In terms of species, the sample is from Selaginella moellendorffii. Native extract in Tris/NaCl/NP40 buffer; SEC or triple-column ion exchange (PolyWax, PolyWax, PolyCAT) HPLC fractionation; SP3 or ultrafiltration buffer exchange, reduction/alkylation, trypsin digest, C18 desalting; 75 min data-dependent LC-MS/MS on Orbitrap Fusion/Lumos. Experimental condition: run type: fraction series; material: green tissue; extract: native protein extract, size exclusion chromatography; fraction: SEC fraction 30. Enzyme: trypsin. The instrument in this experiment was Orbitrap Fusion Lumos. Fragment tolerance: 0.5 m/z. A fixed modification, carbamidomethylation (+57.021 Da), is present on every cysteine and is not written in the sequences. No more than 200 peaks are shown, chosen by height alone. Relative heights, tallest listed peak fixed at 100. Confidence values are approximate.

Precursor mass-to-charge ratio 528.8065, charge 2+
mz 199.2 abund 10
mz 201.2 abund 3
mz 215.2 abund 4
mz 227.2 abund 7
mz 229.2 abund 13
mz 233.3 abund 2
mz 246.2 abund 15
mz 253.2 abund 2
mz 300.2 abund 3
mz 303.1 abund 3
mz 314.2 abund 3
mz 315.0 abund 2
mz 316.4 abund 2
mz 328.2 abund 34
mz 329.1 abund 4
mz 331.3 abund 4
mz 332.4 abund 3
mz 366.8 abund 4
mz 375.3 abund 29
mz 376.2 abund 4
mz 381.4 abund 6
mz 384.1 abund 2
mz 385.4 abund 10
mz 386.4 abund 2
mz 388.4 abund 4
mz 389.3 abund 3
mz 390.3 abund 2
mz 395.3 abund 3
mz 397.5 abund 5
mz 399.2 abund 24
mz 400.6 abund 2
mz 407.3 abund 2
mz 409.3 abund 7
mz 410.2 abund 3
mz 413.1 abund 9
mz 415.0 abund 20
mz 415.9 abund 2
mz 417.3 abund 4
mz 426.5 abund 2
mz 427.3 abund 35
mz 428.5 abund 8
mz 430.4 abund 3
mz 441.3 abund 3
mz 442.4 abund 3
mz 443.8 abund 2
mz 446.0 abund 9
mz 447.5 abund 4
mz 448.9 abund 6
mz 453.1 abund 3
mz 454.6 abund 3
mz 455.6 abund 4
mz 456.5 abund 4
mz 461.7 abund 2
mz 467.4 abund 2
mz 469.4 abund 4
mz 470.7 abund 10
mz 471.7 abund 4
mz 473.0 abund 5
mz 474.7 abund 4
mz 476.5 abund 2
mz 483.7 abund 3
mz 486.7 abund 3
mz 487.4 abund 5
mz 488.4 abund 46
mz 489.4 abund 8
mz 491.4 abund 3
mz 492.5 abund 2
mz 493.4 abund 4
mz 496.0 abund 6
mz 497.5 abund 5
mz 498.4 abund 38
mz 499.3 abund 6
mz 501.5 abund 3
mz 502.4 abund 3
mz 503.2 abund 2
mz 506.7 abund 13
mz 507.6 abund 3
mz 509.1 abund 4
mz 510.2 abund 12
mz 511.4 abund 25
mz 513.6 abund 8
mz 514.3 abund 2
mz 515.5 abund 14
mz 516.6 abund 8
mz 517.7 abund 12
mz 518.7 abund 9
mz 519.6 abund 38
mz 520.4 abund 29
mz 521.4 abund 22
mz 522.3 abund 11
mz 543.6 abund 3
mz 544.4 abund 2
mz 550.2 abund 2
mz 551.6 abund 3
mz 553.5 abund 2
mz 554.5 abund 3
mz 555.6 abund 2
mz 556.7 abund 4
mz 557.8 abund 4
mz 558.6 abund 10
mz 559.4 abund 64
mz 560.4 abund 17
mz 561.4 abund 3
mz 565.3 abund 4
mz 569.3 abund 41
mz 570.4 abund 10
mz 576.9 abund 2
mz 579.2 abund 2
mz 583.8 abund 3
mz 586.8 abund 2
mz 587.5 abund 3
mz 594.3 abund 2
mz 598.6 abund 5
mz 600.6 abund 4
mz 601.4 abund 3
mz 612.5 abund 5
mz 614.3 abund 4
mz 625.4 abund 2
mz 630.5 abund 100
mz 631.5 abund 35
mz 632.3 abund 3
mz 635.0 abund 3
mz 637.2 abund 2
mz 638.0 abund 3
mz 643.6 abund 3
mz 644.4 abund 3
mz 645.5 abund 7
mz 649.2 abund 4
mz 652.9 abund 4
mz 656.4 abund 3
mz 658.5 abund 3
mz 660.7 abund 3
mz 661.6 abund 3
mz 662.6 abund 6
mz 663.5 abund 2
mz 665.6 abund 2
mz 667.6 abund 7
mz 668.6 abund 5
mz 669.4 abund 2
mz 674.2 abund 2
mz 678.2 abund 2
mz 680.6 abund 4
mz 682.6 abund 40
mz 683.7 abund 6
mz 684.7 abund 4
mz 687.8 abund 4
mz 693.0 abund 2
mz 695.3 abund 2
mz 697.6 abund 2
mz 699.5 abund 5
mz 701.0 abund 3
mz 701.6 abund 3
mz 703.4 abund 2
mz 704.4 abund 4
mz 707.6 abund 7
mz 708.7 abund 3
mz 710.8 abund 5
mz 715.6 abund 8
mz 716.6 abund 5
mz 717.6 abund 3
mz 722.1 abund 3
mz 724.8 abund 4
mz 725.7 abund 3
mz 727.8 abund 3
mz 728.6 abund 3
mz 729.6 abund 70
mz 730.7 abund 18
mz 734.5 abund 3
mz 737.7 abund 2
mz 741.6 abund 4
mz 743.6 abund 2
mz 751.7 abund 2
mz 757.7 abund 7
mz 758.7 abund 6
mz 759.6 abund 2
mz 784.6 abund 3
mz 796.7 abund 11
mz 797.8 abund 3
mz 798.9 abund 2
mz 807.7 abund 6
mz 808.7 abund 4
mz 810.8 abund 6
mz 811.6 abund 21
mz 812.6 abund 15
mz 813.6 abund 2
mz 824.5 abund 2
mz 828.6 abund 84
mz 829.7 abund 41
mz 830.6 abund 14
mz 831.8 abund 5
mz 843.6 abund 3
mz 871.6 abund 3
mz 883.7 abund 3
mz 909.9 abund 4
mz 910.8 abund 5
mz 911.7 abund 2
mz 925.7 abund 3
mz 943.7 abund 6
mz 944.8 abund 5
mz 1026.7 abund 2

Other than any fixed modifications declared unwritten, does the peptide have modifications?
No, none.

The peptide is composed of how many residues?
Residue count: 10.

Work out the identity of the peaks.
mz,ion
246.2,y2 +AR
375.3,y3 +E
488.4,y4 +I
559.4,y5 +A
630.5,y6 +A
729.6,y7 +V
828.6,y8 +V
415.0,y8++
229.2,b2 +ID
328.2,b3 +V
427.3,b4 +V
498.4,b5 +A
569.3,b6 +A
682.6,b7 +I
811.6,b8 +E
409.3,b4-H2O
201.2,a2
300.2,a3
519.6,p-H2O++
376.2,y3 isotope
428.5,b4 isotope
489.4,y4 isotope
499.3,b5 isotope
560.4,y5 isotope
570.4,b6 isotope
631.5,y6 isotope
683.7,b7 isotope
730.7,y7 isotope
829.7,y8 isotope

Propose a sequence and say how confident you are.
* IDVVAAIEAR 0.99

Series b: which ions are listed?
b2, b3, b4, b5, b6, b7 and b8.